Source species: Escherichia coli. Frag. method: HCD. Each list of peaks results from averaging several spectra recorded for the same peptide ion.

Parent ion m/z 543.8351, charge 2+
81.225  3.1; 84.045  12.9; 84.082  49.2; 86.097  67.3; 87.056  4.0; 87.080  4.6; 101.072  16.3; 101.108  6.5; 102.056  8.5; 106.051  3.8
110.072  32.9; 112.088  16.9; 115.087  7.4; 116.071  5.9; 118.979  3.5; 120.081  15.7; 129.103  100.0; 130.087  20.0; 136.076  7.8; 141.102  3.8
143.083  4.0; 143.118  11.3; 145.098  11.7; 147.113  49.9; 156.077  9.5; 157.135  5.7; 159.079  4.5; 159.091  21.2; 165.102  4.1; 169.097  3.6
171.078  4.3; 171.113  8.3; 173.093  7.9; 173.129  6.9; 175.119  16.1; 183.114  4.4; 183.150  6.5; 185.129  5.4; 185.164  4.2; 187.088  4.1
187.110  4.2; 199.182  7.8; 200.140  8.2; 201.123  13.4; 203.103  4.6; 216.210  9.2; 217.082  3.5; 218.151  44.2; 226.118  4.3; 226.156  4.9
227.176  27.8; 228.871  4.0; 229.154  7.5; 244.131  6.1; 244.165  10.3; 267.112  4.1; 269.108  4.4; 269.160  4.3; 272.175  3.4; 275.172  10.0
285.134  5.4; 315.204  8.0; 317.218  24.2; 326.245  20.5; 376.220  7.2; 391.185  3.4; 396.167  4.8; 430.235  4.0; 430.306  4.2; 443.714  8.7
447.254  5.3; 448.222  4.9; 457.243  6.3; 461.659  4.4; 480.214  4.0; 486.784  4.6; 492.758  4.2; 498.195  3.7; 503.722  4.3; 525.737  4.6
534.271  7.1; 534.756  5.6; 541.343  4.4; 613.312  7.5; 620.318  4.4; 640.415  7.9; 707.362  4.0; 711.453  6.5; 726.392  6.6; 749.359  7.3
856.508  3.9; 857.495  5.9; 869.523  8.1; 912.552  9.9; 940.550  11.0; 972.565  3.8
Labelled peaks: y1 +K at 147.113; y2 +A at 218.151; y3 +G at 275.172; y4 +T at 376.220; y5 +A at 447.254; b5 at 541.343; b6 +V at 640.415; b7 +A at 711.453; b9 +TG at 869.523; y1-H2O at 129.103; y1-NH3 at 130.087; y2-H2O at 200.140; y2-NH3 at 201.123; y5-NH3 at 430.235; int. IIV at 326.245; Imm-K-NH3 at 84.082; Imm-L/I at 86.097; Imm-K at 101.108; Imm-R-NH3 at 112.088
Peptide candidates:
* ARSIIVATGAK - 98%
Calculated monoisotopic mass: 1085.6557 Da
Explained intensity: 44%
Bond coverage: 6 of 10
From protein: Alkyl hydroperoxide reductase subunit F (ahpF, P35340)
Species: Escherichia coli
Stretches of unproven order: A1-I5